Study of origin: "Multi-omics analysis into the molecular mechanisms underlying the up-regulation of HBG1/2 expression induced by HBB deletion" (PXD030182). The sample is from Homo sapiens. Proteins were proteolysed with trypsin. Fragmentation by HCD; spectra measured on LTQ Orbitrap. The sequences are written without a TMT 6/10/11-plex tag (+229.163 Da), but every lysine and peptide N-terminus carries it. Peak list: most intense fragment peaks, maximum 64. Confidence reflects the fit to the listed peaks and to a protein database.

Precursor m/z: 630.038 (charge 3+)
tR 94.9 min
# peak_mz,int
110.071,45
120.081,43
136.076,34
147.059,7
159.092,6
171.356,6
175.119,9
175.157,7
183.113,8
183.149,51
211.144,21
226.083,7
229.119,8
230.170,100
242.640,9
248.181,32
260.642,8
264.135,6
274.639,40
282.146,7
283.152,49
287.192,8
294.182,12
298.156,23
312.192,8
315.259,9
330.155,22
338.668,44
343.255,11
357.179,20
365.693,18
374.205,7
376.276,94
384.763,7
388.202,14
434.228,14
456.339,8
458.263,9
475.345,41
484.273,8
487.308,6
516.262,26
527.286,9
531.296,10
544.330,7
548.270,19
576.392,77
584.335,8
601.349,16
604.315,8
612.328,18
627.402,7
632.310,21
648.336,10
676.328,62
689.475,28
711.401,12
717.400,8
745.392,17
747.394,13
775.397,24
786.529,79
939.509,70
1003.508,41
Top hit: GM[Oxidation]NQVLDVPLTVK
Confidence: 0.99
Close rivals: none
Modified residues: oxidation on M2 | Calculated mass: 1887.0905 Da | Matched intensity: 49% | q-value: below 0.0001 | Protein's organism: Homo sapiens | Measured neutral mass: 1887.092 Da
Peak annotations: whole tag 230.170, b1 287.192, int(PLT-H2O) 294.182, int(PLT) 312.192, y1 376.276, y5-H2O++ 384.763, b2 434.228, y2 475.345, b3-CH4SO 484.273, b3 548.270, y3 576.392, b4-CH4SO 612.328, a4 648.336, b4 676.328, y4 689.475, b5-CH4SO 711.401, b5 775.397, y5 786.529, b7-CH4SO 939.509, b7 1003.508